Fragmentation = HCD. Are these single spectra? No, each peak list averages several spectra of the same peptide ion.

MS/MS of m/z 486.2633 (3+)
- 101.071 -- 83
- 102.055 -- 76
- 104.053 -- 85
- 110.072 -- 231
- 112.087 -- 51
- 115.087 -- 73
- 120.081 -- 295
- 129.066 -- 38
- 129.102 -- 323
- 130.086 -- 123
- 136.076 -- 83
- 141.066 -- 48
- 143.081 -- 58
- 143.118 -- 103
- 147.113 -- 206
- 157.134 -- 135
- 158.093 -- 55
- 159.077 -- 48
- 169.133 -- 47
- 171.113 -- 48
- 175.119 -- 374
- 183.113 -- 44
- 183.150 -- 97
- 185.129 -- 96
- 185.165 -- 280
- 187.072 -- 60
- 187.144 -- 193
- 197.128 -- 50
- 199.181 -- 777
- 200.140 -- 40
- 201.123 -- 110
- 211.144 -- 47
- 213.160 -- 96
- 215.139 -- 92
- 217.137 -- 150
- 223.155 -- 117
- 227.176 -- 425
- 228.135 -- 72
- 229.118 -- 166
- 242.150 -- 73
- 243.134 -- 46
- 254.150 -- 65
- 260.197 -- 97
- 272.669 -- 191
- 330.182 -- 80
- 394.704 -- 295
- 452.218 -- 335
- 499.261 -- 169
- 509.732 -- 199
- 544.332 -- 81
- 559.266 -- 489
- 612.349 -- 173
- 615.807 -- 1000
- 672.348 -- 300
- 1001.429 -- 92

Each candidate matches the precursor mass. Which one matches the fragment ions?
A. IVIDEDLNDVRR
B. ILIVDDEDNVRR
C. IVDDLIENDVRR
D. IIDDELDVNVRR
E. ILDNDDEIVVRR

Result: B, ILIVDDEDNVRR.

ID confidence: very strong
Peak assignments: 175.119 [y1]; 544.332 [y4]; 272.669 [y4++]; 330.182 [y5++]; 394.704 [y6++]; 452.218 [y7++]; 509.732 [y8++]; 559.266 [y9++]; 615.807 [y10++]; 672.348 [y11++]; 227.176 [b2]; 158.093 [y1-NH3]; 1001.429 [y8-NH3]; 199.181 [a2]; 185.165 [IV-CO internal]; 213.160 [IV internal]; 102.055 [imm. E]; 112.087 [imm. R-NH3]